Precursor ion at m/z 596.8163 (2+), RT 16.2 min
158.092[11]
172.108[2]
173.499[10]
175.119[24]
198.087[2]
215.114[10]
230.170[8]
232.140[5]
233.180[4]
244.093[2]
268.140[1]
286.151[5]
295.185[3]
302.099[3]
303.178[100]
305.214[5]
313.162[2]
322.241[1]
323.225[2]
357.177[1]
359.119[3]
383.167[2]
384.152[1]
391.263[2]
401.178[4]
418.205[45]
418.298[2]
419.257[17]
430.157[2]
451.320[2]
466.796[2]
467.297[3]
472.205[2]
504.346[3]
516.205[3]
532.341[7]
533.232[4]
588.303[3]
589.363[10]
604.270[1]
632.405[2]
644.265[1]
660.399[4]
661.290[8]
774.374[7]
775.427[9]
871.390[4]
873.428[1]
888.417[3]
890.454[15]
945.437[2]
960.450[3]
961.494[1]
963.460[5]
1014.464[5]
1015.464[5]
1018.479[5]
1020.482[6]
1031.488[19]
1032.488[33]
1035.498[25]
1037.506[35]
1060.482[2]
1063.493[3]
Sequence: [TMTpro]-NLGADDAGR 0.99
Formula: C42[13C]7H82N14[15N]2O18
Calculated monoisotopic mass: 1191.6169 Da
Mass error: +1.0 ppm
Intensity explained: 61%
Bond coverage: 8 of 8
Order not fixed by the main ion series: none
Peak labels:
- 303.178: y(3)
- 418.205: y(4)
- 175.119: y(1)
- 419.257: b(1)
- 890.454: b(6)
- 158.092: y(1)-NH3
- 589.363: b(3)
- 215.114: y(2)-NH3
- 775.427: b(5)
- 661.290: y(7)
- 532.341: b(2)
- 774.374: y(8)
- 286.151: y(3)-NH3
- 232.140: y(2)
- 305.214: intact tag
- 660.399: b(4)
- 533.232: y(5)
- 401.178: y(4)-NH3
- 504.346: a(2)
- 516.205: y(5)-NH3
- 588.303: parent-NH3²⁺
- 302.099: internal ADD
- 359.119: internal GADD
- 391.263: a(1)
- 632.405: a(4)
- 244.093: internal GAD
- 644.265: y(7)-NH3
- 604.270: y(6)
- 873.428: b(6)-NH3
- 961.494: b(7)
- 357.177: internal LGAD

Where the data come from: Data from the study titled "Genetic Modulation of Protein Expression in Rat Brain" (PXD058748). The origin of the sample is Rattus norvegicus. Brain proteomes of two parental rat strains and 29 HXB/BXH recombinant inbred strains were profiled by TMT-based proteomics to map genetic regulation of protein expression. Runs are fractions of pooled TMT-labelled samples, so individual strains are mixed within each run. Conditions of this sample: material: whole brain. The protease used was trypsin. Fragment spectra were generated by HCD and measured on Orbitrap Fusion.